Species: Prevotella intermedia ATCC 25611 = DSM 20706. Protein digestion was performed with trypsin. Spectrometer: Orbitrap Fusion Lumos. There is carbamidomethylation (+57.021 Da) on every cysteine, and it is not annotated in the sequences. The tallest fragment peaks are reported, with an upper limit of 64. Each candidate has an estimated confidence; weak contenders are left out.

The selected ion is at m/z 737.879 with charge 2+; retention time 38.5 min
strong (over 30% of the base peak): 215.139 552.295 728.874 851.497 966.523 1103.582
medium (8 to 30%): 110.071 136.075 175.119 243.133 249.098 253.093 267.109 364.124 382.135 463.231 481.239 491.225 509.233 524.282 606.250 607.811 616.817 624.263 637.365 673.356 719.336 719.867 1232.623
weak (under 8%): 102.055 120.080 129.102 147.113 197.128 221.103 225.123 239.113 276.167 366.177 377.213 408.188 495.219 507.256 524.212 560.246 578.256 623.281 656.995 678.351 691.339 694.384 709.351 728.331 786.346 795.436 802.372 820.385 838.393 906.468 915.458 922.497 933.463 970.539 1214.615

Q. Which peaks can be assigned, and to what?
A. 175.119: y1 | 276.167: y2 | 377.213: y3 | 524.282: y4 | 637.365: y5 | 851.497: y7 | 966.523: y8 | 1103.582: y9 | 552.295: y9²⁺ | 1232.623: y10 | 616.817: y10²⁺ | 673.356: y11²⁺ | 243.133: b2 | 509.233: b4 | 624.263: b5 | 838.393: b7 | 507.256: y4-NH3 | 1214.615: y10-H2O | 607.811: y10-H2O²⁺ | 225.123: b2-H2O | 491.225: b4-H2O | 606.250: b5-H2O | 719.336: b6-H2O | 820.385: b7-H2O | 933.463: b8-H2O | 102.055: a1 | 215.139: a2 | 481.239: a4 | 728.874: precursor-H2O²⁺ | 239.113: internal EH-CO | 249.098: internal EH-H2O | 253.093: internal HD | 267.109: internal EH | 364.124: internal EHD-H2O | 366.177: internal HDI | 382.135: internal EHD | 495.219: internal IEHD | 110.071: H immonium | 120.080: F immonium

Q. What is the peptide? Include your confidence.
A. EIEHDITIFTTR
Match confidence: firm
Next best: none close

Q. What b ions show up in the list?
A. b2, b4, b5 and b7.

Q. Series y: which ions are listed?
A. y1, y2, y3, y4, y5, y7, y8, y9, y10 and y11.

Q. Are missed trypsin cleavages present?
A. Missed sites: 0.

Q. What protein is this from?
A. Leucine--tRNA ligase (leuS, A0A2M8MBA4), residues 299 to 310.